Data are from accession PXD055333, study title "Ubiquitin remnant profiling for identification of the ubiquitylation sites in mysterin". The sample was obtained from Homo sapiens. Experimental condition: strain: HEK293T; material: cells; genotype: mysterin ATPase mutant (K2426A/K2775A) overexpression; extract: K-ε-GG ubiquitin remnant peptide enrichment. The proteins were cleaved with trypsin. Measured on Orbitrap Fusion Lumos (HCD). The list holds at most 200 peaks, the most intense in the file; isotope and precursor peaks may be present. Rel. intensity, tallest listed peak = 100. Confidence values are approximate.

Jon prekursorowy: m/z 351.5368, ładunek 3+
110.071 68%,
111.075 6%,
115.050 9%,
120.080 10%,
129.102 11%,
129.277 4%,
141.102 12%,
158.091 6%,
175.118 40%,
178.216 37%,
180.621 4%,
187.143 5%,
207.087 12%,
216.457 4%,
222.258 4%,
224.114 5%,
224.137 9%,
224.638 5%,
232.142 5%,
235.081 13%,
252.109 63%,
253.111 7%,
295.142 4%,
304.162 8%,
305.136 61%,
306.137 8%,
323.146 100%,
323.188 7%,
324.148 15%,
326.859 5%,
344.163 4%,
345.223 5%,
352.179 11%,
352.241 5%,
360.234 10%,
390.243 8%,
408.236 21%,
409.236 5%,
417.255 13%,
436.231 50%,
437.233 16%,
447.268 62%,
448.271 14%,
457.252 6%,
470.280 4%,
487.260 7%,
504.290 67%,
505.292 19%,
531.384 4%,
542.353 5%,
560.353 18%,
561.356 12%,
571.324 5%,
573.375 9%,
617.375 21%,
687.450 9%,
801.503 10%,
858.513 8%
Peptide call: HNALLSK(+114.04)R
Confidence: confident
Mods: a diglycine remnant of ubiquitin on K7
Chemical formula: C44H77N17O13
Monoisotopic mass: 1051.5887 Da
Share of listed intensity explained: 64%
Backbone bonds with an ion: 6 of 7
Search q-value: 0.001
From protein: Transmembrane protein 192 (TMEM192, Q8IY95)
Position in protein: 248-255
Taxon: Homo sapiens
Observed mass: 1051.589 Da
Order not shown by the fragments: H1-N2
Peak assignments:
* 110.071 = imm. H
* 111.075 = imm. H isotope
* 158.091 = y1-NH3
* 175.118 = y1
* 224.114 = a2
* 235.081 = b2-NH3
* 252.109 = b2
* 253.111 = b2 isotope
* 305.136 = b3-H2O
* 306.137 = b3-H2O isotope
* 323.146 = b3
* 324.148 = b3 isotope
* 408.236 = a4
* 409.236 = a4 isotope
* 417.255 = y2
* 436.231 = b4
* 437.233 = b4 isotope
* 487.260 = y3-NH3
* 504.290 = y3
* 505.292 = y3 isotope
* 617.375 = y4
* 801.503 = y6